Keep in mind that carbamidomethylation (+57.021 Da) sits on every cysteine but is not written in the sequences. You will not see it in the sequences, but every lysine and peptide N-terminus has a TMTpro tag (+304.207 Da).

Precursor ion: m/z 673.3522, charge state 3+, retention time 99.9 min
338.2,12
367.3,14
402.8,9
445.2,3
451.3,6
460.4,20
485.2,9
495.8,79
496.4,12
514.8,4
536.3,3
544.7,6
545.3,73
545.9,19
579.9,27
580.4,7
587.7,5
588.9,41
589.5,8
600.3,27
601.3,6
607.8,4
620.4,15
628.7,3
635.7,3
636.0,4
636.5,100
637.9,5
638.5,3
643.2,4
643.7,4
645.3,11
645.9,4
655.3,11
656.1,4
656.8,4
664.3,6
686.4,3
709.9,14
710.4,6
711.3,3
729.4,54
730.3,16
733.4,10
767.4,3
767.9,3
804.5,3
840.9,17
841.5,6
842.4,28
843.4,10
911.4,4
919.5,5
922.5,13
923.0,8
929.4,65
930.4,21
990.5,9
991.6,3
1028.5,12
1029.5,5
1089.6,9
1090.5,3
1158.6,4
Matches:
1. DSLIADAVSIEDFYR	99%
Modifications: only the fixed ones | Share of listed intensity explained: 83% | Backbone bonds with an ion: 12 of 14 | From protein: DNA double-strand break repair Rad50 ATPase (KY5_6483, A0A291QIF9) | Location: 597-611 | Taxon: Streptomyces formicae
Peak labels: y2 338.2; b4^2 367.3; b5^2 402.8; b6^2 460.4; y3 485.2; b7^2 495.8; y8^2 514.8; b8^2 545.3; b9-H2O^2 579.9; b9^2 588.9; y4 600.3; y4 isotope 601.3; y10^2 607.8; b3 620.4; b10-H2O^2 636.5; b10^2 645.3; b11^2 709.9; y5 729.4; y5 isotope 730.3; b4 733.4; b12^2 767.4; b5 804.5; b13^2 840.9; y6 842.4; y6 isotope 843.4; y7-H2O 911.4; b6 919.5; b14^2 922.5; y7 929.4; y7 isotope 930.4; b7 990.5; b7 isotope 991.6; y8 1028.5; y8 isotope 1029.5; b8 1089.6; b8 isotope 1090.5; b9-H2O 1158.6

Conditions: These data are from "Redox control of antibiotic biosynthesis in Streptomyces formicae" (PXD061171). The analysed material came from Streptomyces formicae. The sample: material: whole-cell biomass; medium: SFM agar; time: 5 days growth. The proteins were cleaved with trypsin. Peptides were fragmented with CID and the spectra were recorded on Orbitrap Eclipse. Fragment tolerance: 0.5 m/z.